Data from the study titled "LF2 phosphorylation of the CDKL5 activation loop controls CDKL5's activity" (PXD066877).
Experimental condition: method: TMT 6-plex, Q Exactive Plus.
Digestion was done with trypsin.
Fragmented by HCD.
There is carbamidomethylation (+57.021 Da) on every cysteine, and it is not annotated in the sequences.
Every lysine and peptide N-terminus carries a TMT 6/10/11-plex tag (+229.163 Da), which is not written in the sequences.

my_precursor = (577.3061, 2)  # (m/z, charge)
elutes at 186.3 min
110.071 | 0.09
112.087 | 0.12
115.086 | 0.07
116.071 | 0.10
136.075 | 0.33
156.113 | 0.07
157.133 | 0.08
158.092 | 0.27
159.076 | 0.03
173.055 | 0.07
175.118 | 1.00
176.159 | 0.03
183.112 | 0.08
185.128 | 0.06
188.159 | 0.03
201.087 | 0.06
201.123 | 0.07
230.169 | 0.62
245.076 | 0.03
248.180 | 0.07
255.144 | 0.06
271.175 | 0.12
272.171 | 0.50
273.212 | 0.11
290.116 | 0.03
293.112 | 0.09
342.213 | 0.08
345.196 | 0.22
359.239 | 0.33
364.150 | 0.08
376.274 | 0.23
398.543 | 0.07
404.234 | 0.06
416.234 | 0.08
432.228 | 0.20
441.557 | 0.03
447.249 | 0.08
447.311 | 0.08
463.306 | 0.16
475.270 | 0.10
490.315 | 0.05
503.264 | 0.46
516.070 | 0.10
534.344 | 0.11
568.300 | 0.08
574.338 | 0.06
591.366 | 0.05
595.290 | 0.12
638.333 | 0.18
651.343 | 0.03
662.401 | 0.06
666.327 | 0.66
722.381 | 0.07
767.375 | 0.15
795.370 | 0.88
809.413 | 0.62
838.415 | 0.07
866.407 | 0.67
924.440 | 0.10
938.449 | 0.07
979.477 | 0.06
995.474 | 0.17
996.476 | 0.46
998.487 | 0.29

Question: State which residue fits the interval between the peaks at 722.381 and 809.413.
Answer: The two peaks differ by 87.032; this matches serine (S), residue mass 87.032.

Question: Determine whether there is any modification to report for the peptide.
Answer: No, none.

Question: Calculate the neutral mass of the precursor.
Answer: Evaluating 2 × (m/z − 1.00728) gives 1152.598 Da.

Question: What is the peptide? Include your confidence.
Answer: DSAYEALR
Confidence: very high, 99%

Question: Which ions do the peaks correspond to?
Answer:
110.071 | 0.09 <unknown>
112.087 | 0.12 <immonium R-NH3>
115.086 | 0.07 <unknown>
116.071 | 0.10 <unknown>
136.075 | 0.33 <immonium Y>
156.113 | 0.07 <unknown>
157.133 | 0.08 <int(AL-CO)>
158.092 | 0.27 <y1-NH3>
159.076 | 0.03 <int(SA)>
173.055 | 0.07 <unknown>
175.118 | 1.00 <y1>
176.159 | 0.03 <unknown>
183.112 | 0.08 <unknown>
185.128 | 0.06 <int(AL)>
188.159 | 0.03 <unknown>
201.087 | 0.06 <int(EA)>
201.123 | 0.07 <unknown>
230.169 | 0.62 <intact tag>
245.076 | 0.03 <unknown>
248.180 | 0.07 <unknown>
255.144 | 0.06 <unknown>
271.175 | 0.12 <y2-NH3>
272.171 | 0.50 <unknown>
273.212 | 0.11 <unknown>
290.116 | 0.03 <unknown>
293.112 | 0.09 <int(YE)>
342.213 | 0.08 <y3-NH3>
345.196 | 0.22 <b1>
359.239 | 0.33 <y3>
364.150 | 0.08 <int(AYE)>
376.274 | 0.23 <unknown>
398.543 | 0.07 <unknown>
404.234 | 0.06 <a2>
416.234 | 0.08 <unknown>
432.228 | 0.20 <b2>
441.557 | 0.03 <unknown>
447.249 | 0.08 <unknown>
447.311 | 0.08 <unknown>
463.306 | 0.16 <unknown>
475.270 | 0.10 <a3>
490.315 | 0.05 <unknown>
503.264 | 0.46 <b3>
516.070 | 0.10 <unknown>
534.344 | 0.11 <unknown>
568.300 | 0.08 <precursor-H2O^2+>
574.338 | 0.06 <unknown>
591.366 | 0.05 <unknown>
595.290 | 0.12 <unknown>
638.333 | 0.18 <a4>
651.343 | 0.03 <y5>
662.401 | 0.06 <unknown>
666.327 | 0.66 <b4>
722.381 | 0.07 <y6>
767.375 | 0.15 <a5>
795.370 | 0.88 <b5>
809.413 | 0.62 <y7>
838.415 | 0.07 <a6>
866.407 | 0.67 <b6>
924.440 | 0.10 <unknown>
938.449 | 0.07 <unknown>
979.477 | 0.06 <unknown>
995.474 | 0.17 <unknown>
996.476 | 0.46 <unknown>
998.487 | 0.29 <unknown>

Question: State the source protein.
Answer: Uncharacterized protein (CHLRE_03g177650v5, A0A2K3DXH6), residues 464 to 471.

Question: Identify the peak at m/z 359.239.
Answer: The ion y3 gives the peak at m/z 359.239; it corresponds to the last 3 residues (ALR), charge 1+.

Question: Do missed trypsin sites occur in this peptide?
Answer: The peptide contains none.